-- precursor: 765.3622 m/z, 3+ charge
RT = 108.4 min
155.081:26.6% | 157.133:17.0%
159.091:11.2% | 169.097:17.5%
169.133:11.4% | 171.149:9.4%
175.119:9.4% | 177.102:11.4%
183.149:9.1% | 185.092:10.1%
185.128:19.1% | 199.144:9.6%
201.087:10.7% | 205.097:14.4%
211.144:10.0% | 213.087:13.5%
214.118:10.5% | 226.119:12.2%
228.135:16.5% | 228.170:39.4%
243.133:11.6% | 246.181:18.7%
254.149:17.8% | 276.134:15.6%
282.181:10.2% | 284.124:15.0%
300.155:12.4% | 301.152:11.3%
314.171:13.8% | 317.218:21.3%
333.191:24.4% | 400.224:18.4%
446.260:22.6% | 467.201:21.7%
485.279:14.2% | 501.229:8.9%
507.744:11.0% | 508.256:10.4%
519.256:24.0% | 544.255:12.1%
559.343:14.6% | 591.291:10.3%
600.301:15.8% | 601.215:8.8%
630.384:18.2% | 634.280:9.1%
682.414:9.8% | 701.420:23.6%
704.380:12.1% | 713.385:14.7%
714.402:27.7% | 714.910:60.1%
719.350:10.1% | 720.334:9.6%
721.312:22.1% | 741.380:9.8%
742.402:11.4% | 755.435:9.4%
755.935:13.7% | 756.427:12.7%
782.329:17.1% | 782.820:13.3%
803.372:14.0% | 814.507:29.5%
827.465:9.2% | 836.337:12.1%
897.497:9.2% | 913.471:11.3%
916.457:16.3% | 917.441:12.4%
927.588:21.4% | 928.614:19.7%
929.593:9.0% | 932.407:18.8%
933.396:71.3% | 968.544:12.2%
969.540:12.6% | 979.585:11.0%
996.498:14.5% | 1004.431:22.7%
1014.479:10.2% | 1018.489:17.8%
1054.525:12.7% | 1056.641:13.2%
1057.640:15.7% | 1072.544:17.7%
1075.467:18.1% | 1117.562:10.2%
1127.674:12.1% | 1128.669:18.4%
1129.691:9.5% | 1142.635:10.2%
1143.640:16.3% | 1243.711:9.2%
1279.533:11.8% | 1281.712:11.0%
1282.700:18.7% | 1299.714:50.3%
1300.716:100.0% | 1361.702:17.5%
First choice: LNC[Carbamidomethyl]GVTTGLVGFAAPDSN[Deamidated]GEWK [0.99]
Precursor error: -1.6 ppm
Share of listed intensity explained: 21%
Bonds covered: 13 of 21
Protein's organism: Ruegeria pomeroyi
Residues whose order the peaks leave open: L1-N2, C3-V5, T6-G8, V10-G11, G19-E20, W21-K22
Fragment ions: y2 = 333.191, y4 = 519.256, y5 = 634.280, y6 = 721.312, y7 = 836.337, y8 = 933.396, y8++ = 467.201, y9 = 1004.431, y10 = 1075.467, b2 = 228.135, b5 = 544.255, b8 = 803.372, b9 = 916.457, b11 = 1072.544, b11-H2O = 1054.525, internal-GFA = 276.134, internal-APD = 284.124, immonium W = 159.091

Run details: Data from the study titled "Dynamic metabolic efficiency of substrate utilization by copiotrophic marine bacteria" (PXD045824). The study covers Alteromonas macleodii and Ruegeria pomeroyi DSS-3. Recorded for this sample: strain: DSS-3; material: cells; medium: acetate. Cleaved with trypsin. The experiment used Orbitrap Fusion as its mass spectrometer.